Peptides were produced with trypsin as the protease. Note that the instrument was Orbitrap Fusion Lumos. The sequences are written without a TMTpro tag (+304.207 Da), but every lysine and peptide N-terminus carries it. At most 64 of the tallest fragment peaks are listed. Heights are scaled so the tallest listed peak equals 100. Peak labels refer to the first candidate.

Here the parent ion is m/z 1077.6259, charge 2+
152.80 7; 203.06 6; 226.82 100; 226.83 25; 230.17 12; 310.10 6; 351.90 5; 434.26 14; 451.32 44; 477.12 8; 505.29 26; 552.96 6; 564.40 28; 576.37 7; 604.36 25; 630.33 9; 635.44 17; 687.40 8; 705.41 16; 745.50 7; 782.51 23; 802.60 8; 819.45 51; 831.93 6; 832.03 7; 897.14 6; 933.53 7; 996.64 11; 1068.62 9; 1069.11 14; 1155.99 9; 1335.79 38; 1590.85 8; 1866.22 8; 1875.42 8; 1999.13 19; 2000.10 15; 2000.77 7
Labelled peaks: y1 = 451.32; y2 = 564.40; y3 = 635.44; y4 = 782.51; y6 = 996.64; y9 = 1335.79; b1 = 434.26; b2 = 505.29; b3 = 604.36; b4 = 705.41; b5 = 819.45; b12 = 1590.85; b4-H2O = 687.40; a3 = 576.37; p-H2O++ = 1068.62; p-NH3++ = 1069.11
Candidate: Q(deam)AVTNPQNTLFAIK
Est. probability: 0.99
Competing matches: none found
Mods: deamidation on Q1
Molecular formula: C85[13C]14H162N20[15N]4O28
Precursor mass error: +1.4 ppm
Backbone bonds with an ion: 10 of 13
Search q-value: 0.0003
Order not shown by the fragments: P6-N8, T9-L10